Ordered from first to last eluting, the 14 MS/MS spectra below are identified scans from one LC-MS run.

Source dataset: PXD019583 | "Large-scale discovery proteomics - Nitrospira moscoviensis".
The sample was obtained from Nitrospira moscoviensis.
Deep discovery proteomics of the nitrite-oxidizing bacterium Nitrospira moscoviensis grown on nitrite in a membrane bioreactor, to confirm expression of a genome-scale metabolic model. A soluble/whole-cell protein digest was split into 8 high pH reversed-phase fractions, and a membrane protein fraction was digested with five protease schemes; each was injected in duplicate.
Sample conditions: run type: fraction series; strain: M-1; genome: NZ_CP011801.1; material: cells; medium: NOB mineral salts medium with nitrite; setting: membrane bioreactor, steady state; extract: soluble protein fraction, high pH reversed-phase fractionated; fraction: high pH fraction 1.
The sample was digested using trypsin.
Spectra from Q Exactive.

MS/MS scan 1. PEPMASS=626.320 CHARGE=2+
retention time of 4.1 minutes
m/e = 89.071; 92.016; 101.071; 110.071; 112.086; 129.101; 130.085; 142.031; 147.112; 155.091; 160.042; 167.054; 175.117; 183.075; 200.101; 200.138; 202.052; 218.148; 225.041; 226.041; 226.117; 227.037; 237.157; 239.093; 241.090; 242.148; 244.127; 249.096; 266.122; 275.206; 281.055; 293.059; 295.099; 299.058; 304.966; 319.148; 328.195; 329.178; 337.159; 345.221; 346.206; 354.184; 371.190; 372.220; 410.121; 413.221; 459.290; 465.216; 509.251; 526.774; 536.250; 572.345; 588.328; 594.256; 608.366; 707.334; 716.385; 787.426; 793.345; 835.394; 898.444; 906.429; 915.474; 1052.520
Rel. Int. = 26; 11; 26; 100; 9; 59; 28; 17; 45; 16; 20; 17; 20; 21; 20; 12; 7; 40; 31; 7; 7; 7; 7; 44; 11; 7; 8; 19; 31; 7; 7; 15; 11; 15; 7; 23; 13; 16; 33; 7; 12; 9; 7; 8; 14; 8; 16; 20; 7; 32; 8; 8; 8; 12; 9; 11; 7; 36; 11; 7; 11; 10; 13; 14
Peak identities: 147.112 [y1 +K], 218.148 [y2 +A], 346.206 [y3 +Q], 459.290 [y4 +L], 588.328 [y5 +E], 716.385 [y6 +Q], 787.426 [y7 +A], 915.474 [y8 +Q], 526.774 [y9 2+ +H], 200.101 [b2 +AQ], 337.159 [b3 +H], 465.216 [b4 +Q], 536.250 [b5 +A], 793.345 [b7 +QE], 906.429 [b8 +L], 129.101 [y1-H2O], 130.085 [y1-NH3], 200.138 [y2-H2O], 328.195 [y3-H2O], 329.178 [y3-NH3], 898.444 [y8-NH3], 183.075 [b2-NH3], 319.148 [b3-H2O], 242.148 [internal-LQ], 266.122 [internal-QH], 371.190 [internal-QEL], 101.071 [imm Q], 110.071 [imm H]
Top candidate: AQHQAQELQAK
Conf.: very strong, 99%
Theoretical neutral mass: 1250.6367 Da | Cleavages seen: 9 of 10 | Taxon: Nitrospira moscoviensis

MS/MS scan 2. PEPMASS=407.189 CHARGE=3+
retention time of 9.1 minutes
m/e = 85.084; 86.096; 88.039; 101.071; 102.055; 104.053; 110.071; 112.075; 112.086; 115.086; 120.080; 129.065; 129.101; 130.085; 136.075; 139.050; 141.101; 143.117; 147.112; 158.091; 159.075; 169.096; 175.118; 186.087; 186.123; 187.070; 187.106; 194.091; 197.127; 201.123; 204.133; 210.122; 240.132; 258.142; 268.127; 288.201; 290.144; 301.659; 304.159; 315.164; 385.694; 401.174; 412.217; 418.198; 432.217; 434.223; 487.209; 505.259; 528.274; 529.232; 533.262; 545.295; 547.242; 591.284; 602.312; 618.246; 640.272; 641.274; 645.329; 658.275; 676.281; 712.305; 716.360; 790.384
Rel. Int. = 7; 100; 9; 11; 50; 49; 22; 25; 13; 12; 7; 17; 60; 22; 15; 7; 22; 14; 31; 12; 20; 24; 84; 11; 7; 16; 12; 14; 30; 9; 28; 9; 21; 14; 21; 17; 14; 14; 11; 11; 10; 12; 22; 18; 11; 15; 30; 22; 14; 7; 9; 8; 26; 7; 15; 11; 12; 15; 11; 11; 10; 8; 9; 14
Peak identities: 147.112 [y1 +K], 204.133 [y2 +G], 434.223 [y4 +TE], 505.259 [y5 +A], 602.312 [y6 +P], 301.659 [y6 2+], 186.123 [b2 +KG], 315.164 [b3 +E], 487.209 [b5 +GD], 618.246 [b6 +M], 129.101 [y1-H2O], 130.085 [y1-NH3], 187.106 [y2-NH3], 169.096 [b2-NH3], 88.039 [imm D], 102.055 [imm E], 104.053 [imm M]
Top candidate: KGEGDMPATEGK
Conf.: very strong, 99%
Theoretical neutral mass: 1218.5551 Da | Cleavages seen: 8 of 11 | Taxon: Nitrospira moscoviensis

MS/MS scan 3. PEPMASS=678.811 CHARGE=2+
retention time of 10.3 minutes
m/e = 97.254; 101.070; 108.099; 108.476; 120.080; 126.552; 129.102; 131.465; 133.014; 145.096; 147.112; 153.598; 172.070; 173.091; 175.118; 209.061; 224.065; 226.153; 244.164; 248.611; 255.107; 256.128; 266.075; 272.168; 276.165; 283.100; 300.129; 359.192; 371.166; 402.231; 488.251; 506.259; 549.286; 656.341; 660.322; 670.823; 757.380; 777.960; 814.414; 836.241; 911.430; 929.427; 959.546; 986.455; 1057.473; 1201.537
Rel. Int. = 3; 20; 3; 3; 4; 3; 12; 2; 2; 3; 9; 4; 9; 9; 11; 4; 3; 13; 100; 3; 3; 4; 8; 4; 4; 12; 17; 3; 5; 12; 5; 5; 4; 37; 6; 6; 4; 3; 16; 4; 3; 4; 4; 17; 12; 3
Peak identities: 175.118 [y1 +R], 488.251 [y5], 656.341 [y7 +PA], 757.380 [y8 +T], 814.414 [y9 +G], 929.427 [y10 +D], 986.455 [y11 +G], 172.070 [b2 +NG], 300.129 [b3 +Q], 371.166 [b4 +A], 911.430 [y10-H2O], 283.100 [b3-NH3], 256.128 [internal-GTP], 101.070 [imm Q]
Top candidate: NGQAGDGTPAGAANR
Conf.: very strong, 99%
Theoretical neutral mass: 1355.6178 Da | Cleavages seen: 9 of 14 | Taxon: Nitrospira moscoviensis

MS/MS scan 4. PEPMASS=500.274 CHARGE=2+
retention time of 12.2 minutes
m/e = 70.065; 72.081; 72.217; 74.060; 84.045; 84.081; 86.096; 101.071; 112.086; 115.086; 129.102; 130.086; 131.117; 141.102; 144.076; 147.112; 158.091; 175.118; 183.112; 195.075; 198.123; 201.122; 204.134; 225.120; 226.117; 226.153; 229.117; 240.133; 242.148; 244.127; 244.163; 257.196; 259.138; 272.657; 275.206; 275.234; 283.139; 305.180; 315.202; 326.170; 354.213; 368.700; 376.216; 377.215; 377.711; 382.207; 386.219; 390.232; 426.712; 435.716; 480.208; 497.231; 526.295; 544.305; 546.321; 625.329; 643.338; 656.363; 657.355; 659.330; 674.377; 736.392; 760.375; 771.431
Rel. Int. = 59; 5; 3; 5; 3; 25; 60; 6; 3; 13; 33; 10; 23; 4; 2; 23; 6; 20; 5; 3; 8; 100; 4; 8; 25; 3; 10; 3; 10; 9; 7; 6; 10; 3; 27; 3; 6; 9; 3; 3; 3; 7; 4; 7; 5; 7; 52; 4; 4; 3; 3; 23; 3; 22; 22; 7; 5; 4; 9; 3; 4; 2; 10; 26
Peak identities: 147.112 [y1 +K], 275.206 [y2 +K], 390.232 [y3 +D], 546.321 [y5 +GV], 674.377 [y6 +Q], 771.431 [y7 +P], 386.219 [y7 2+], 229.117 [b2 +DL], 326.170 [b3 +P], 129.102 [y1-H2O], 130.086 [y1-NH3], 257.196 [y2-H2O], 656.363 [y6-H2O], 657.355 [y6-NH3], 377.215 [y7-H2O 2+], 201.122 [a2], 198.123 [internal-PQ-CO], 226.117 [internal-PQ], 244.127 [internal-DK], 283.139 [internal-PQG], 382.207 [internal-PQGV], 497.231 [internal-PQGVD], 625.329 [internal-PQGVDK], 70.065 [imm P], 72.081 [imm V], 84.045 [imm Q-NH3], 84.081 [imm K-NH3], 86.096 [imm L/I], 101.071 [imm Q]
Top candidate: DLPQGVDKK
Conf.: very strong, 99%
Theoretical neutral mass: 998.5397 Da | Cleavages seen: 6 of 8 | Taxon: Nitrospira moscoviensis

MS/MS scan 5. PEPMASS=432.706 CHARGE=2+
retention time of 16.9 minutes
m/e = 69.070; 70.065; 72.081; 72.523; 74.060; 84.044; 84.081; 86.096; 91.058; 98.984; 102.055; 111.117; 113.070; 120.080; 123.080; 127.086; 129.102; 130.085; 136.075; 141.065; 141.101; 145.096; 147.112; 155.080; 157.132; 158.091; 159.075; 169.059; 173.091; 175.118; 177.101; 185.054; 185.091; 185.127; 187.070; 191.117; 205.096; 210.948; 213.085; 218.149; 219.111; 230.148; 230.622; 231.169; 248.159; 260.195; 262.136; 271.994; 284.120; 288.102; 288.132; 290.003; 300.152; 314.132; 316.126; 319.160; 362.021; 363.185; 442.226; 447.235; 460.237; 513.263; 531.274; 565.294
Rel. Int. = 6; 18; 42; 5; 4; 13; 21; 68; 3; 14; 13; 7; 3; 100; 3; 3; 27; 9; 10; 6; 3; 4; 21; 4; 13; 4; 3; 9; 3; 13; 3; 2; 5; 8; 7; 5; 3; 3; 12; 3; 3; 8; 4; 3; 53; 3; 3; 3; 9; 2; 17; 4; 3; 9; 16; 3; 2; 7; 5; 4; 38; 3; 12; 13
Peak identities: 147.112 [y1 +K], 248.159 [y2 +T], 363.185 [y3 +D], 460.237 [y4 +P], 230.622 [y4 2+], 531.274 [y5 +A], 187.070 [b2 +EG], 129.102 [y1-H2O], 130.085 [y1-NH3], 230.148 [y2-H2O], 442.226 [y4-H2O], 513.263 [y5-H2O], 169.059 [b2-H2O], 316.126 [b3-H2O], 102.055 [a1], 159.075 [a2], 177.101 [internal-GF-CO], 185.091 [internal-PD-CO], 191.117 [internal-FA-CO], 205.096 [internal-GF], 213.085 [internal-PD], 219.111 [internal-FA], 284.120 [internal-APD], 314.132 [internal-PDT], 70.065 [imm P], 74.060 [imm T], 84.044 [imm E-H2O], 84.081 [imm K-NH3], 120.080 [imm F]
Top candidate: EGFAPDTK
Conf.: very strong, 99%
Theoretical neutral mass: 863.4025 Da | Cleavages seen: 6 of 7 | Taxon: Nitrospira moscoviensis

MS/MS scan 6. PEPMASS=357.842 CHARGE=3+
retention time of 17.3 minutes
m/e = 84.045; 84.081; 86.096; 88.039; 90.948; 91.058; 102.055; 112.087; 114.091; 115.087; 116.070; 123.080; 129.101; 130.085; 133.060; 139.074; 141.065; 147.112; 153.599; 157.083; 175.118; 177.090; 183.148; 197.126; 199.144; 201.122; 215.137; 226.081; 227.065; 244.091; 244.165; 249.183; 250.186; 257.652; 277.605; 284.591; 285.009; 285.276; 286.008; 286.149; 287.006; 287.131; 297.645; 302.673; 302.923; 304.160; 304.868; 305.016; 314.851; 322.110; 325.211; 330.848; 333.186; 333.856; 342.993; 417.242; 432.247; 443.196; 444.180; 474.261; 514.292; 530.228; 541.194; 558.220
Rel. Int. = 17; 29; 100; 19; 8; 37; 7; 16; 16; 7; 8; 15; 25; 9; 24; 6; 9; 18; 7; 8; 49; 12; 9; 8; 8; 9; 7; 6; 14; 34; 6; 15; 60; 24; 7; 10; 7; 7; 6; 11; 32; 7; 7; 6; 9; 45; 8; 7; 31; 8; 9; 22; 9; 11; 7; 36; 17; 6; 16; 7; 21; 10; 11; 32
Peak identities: 175.118 [y1 +R], 304.160 [y2 +E], 417.242 [y3 +L], 514.292 [y4 +P], 257.652 [y4 2+], 444.180 [b4], 558.220 [b5 +N], 286.149 [y2-H2O], 287.131 [y2-NH3], 541.194 [b5-NH3], 88.039 [a1], 530.228 [a5], 443.196 [internal-GRDN], 84.045 [imm E-H2O], 86.096 [imm L/I], 102.055 [imm E], 112.087 [imm R-NH3]
Top candidate: DGRDNPLER
Conf.: very strong, 99%
Theoretical neutral mass: 1070.5105 Da | Cleavages seen: 5 of 8 | Taxon: Nitrospira moscoviensis

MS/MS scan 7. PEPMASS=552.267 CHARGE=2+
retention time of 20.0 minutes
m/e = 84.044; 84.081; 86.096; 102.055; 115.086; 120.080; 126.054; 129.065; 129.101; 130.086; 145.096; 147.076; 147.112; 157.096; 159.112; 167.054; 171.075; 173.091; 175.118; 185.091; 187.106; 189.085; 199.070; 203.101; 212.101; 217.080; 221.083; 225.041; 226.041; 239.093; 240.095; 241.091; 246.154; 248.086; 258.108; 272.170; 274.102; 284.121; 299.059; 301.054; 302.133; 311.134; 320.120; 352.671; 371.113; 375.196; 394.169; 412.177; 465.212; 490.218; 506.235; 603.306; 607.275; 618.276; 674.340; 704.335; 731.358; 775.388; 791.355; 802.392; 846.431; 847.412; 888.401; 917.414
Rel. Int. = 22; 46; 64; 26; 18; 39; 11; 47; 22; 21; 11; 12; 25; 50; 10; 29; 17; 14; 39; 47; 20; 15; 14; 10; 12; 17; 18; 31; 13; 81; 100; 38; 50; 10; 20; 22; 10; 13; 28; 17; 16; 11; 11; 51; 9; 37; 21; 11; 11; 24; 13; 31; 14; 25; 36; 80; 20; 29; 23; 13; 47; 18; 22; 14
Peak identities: 175.118 [y1 +R], 246.154 [y2 +A], 375.196 [y3 +E], 490.218 [y4 +D], 603.306 [y5 +L], 674.340 [y6 +A], 775.388 [y7 +T], 846.431 [y8 +A], 258.108 [b2 +EQ], 240.095 [b2-H2O], 311.134 [b3-H2O], 412.177 [b4-H2O], 102.055 [a1], 84.044 [imm E-H2O], 86.096 [imm L/I]
Top candidate: EQATALDEAR
Conf.: very strong, 99%
Theoretical neutral mass: 1102.5255 Da | Cleavages seen: 8 of 9 | Taxon: Nitrospira moscoviensis

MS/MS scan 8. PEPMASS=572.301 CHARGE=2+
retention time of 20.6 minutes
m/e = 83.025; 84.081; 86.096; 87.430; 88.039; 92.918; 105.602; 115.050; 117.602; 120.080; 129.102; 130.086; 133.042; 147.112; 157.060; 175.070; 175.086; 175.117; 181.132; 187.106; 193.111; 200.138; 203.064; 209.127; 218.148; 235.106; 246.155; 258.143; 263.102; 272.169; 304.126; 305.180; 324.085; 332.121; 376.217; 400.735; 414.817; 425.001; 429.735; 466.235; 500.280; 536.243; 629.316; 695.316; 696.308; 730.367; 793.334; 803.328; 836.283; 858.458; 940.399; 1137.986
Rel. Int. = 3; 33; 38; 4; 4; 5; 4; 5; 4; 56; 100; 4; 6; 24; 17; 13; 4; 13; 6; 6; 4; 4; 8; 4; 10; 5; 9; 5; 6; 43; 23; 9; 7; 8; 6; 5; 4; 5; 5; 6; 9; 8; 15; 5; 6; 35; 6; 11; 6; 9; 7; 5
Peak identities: 175.117 [y1 +R], 272.169 [y2 +P], 500.280 [y4 +VE], 629.316 [y5 +E], 730.367 [y6 +T], 858.458 [y7 +K], 429.735 [y7 2+], 258.143 [b5 2+], 88.039 [a1], 84.081 [imm K-NH3], 86.096 [imm L/I]
Top candidate: DGLKTEVEPR
Conf.: very strong, 99%
Theoretical neutral mass: 1142.5932 Da | Cleavages seen: 6 of 9 | Taxon: Nitrospira moscoviensis

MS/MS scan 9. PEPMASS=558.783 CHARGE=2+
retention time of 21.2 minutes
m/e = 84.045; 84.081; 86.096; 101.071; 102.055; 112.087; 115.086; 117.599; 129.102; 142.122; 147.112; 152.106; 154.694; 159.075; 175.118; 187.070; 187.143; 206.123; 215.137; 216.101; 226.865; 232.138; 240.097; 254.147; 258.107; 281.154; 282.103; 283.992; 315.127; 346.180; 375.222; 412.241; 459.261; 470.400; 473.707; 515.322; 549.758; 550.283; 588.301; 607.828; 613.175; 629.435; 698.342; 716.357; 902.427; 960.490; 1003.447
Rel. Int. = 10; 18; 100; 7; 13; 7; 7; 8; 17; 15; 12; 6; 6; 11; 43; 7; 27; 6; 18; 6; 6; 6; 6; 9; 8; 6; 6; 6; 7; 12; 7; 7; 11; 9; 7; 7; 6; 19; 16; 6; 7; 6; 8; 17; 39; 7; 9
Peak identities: 175.118 [y1 +R], 232.138 [y2 +G], 346.180 [y3 +N], 459.261 [y4 +I], 588.301 [y5 +E], 716.357 [y6 +Q], 902.427 [y8 +GE], 215.137 [b2 +LT], 698.342 [y6-H2O], 254.147 [b3-H2O], 187.143 [a2], 159.075 [internal-TG], 187.070 [internal-GE], 240.097 [internal-EQ-H2O], 258.107 [internal-EQ], 315.127 [internal-GEQ], 84.045 [imm E-H2O], 86.096 [imm L/I], 101.071 [imm Q], 102.055 [imm E], 112.087 [imm R-NH3]
Top candidate: LTGEQEINGR
Conf.: very strong, 99%
Theoretical neutral mass: 1115.5571 Da | Cleavages seen: 7 of 9 | Taxon: Nitrospira moscoviensis

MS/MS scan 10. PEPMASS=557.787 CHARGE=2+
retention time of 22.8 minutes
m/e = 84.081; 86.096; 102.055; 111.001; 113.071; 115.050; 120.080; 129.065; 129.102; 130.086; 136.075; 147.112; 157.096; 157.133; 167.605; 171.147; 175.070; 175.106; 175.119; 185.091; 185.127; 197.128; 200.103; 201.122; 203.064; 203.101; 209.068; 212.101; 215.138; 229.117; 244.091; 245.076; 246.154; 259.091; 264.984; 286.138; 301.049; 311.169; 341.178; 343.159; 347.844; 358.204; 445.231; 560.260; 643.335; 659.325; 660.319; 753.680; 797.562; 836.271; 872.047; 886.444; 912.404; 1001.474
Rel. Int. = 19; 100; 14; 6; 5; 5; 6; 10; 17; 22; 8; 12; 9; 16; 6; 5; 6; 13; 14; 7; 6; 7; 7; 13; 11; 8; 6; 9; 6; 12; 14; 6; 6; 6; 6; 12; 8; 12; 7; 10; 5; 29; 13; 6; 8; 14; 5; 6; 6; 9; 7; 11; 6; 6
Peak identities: 147.112 [y1 +K], 358.204 [y3 +PN], 445.231 [y4 +S], 560.260 [y5 +D], 659.325 [y6 +V], 886.444 [y9 +GAV], 1001.474 [y10 +D], 229.117 [b2 +ID], 286.138 [b3 +G], 129.102 [y1-H2O], 130.086 [y1-NH3], 341.178 [y3-NH3], 201.122 [a2], 244.091 [internal-DGA], 343.159 [internal-DGAV], 84.081 [imm K-NH3], 86.096 [imm L/I]
Top candidate: IDGAVVDSPNK
Conf.: very strong, 99%
Theoretical neutral mass: 1113.5666 Da | Cleavages seen: 8 of 10 | Taxon: Nitrospira moscoviensis

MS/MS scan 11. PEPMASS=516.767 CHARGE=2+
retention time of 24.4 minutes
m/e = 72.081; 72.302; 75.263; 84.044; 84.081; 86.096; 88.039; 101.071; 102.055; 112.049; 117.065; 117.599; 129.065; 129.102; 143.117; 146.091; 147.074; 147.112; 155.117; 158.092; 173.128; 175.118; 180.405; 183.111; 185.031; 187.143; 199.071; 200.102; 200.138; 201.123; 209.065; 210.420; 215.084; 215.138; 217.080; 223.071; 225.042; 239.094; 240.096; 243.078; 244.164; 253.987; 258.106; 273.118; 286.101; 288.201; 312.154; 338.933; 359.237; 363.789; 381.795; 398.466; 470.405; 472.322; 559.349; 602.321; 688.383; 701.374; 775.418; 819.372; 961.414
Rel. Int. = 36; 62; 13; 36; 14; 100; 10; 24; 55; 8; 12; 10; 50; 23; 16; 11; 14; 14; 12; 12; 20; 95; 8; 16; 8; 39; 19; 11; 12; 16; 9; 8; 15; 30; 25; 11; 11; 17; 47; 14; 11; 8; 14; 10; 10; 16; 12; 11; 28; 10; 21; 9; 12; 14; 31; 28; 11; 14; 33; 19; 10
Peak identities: 175.118 [y1 +R], 288.201 [y2 +L], 359.237 [y3 +A], 472.322 [y4 +I], 559.349 [y5 +S], 775.418 [y7 +SE], 258.106 [b2 +EQ], 158.092 [y1-NH3], 240.096 [b2-H2O], 102.055 [a1], 84.044 [imm E-H2O], 86.096 [imm L/I], 101.071 [imm Q]
Top candidate: EQSESIALR
Conf.: very strong, 99%
Theoretical neutral mass: 1031.5247 Da | Cleavages seen: 6 of 8 | Taxon: Nitrospira moscoviensis

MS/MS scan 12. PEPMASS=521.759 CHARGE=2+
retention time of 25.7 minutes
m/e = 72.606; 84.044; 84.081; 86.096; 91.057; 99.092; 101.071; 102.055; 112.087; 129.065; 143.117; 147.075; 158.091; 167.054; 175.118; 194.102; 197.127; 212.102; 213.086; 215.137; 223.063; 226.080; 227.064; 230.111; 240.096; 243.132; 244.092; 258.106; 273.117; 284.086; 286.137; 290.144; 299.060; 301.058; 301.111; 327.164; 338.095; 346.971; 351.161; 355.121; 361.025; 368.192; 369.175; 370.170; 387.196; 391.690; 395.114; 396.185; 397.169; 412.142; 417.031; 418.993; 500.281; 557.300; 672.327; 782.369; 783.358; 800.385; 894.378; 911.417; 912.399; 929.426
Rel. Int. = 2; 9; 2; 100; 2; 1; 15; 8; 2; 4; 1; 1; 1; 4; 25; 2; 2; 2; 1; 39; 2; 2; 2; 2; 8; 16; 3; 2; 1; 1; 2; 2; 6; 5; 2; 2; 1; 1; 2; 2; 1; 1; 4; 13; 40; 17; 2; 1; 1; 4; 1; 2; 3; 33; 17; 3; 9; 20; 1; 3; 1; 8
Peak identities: 175.118 [y1 +R], 290.144 [y2 +D], 387.196 [y3 +P], 500.281 [y4 +L], 258.106 [b2 +EQ], 158.091 [y1-NH3], 273.117 [y2-NH3], 370.170 [y3-NH3], 240.096 [b2-H2O], 102.055 [a1], 230.111 [a2], 213.086 [internal-PD], 286.137 [internal-GID], 84.044 [imm E-H2O], 86.096 [imm L/I], 101.071 [imm Q], 112.087 [imm R-NH3]
Top candidate: EQGIDLPDR
Conf.: strong, 95%
Theoretical neutral mass: 1041.5091 Da | Cleavages seen: 5 of 8 | Taxon: Nitrospira moscoviensis

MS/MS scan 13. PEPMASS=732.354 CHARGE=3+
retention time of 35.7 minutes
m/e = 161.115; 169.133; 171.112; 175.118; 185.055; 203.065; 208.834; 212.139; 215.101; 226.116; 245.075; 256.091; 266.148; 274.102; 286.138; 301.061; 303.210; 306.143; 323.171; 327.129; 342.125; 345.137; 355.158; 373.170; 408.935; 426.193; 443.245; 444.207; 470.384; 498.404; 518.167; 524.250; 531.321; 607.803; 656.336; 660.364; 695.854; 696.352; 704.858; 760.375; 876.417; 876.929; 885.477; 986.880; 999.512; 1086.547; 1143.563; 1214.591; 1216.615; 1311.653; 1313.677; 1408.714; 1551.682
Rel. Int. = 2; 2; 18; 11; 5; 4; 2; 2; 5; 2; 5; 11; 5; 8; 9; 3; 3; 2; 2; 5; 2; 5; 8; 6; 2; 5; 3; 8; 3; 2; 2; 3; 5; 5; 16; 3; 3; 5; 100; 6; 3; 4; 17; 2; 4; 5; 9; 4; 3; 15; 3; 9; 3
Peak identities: 175.118 [y1 +R], 303.210 [y2 +K], 531.321 [y4 +EV], 660.364 [y5 +E], 885.477 [y7 +PQ], 443.245 [y7 2+], 999.512 [y8 +N], 1086.547 [y9 +S], 1143.563 [y10 +G], 1214.591 [y11 +A], 607.803 [y11 2+], 1311.653 [y12 +P], 656.336 [y12 2+], 1408.714 [y13 +P], 704.858 [y13 2+], 876.417 [y16 2+ +VDE], 171.112 [b2 +AV], 286.138 [b3 +D], 373.170 [b4 +S], 444.207 [b5 +A], 695.854 [y13-H2O 2+], 696.352 [y13-NH3 2+], 760.375 [y14-H2O 2+], 355.158 [b4-H2O], 426.193 [b5-H2O], 185.055 [internal-DS-H2O], 203.065 [internal-DS], 215.101 [internal-VD], 226.116 [internal-PQ], 245.075 [internal-DE], 256.091 [internal-DSA-H2O], 266.148 [internal-PPA], 274.102 [internal-DSA], 323.171 [internal-PPAG], 342.125 [internal-DEP]
Top candidate: AVDSAVDEPPAGSNPQEEVKR
Conf.: very strong, 99%
Theoretical neutral mass: 2194.0502 Da | Cleavages seen: 15 of 20 | Taxon: Nitrospira moscoviensis

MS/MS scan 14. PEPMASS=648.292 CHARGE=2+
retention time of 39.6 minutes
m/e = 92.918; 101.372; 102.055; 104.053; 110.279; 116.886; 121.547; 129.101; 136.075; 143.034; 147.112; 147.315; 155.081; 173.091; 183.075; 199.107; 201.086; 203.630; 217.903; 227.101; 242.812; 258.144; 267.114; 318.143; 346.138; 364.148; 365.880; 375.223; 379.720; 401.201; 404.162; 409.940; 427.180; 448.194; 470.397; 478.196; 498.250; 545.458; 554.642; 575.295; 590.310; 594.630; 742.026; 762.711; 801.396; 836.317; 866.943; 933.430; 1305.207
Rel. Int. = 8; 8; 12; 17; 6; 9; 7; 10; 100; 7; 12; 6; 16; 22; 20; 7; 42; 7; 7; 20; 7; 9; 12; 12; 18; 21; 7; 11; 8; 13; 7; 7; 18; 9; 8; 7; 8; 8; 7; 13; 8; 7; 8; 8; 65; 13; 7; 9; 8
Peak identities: 147.112 [y1 +K], 375.223 [y3 +VE], 575.295 [y5 +AE], 801.396 [y7 +PE], 401.201 [y7 2+], 201.086 [b2 +EA], 364.148 [b3 +Y], 129.101 [y1-H2O], 258.144 [y2-H2O], 183.075 [b2-H2O], 346.138 [b3-H2O], 102.055 [a1], 173.091 [a2], 199.107 [internal-PE-CO], 227.101 [internal-PE], 427.180 [internal-PEAE], 104.053 [imm M], 136.075 [imm Y]
Top candidate: EAYMPEAEVEK
Conf.: very strong, 99%
Theoretical neutral mass: 1294.5751 Da | Cleavages seen: 6 of 10 | Taxon: Nitrospira moscoviensis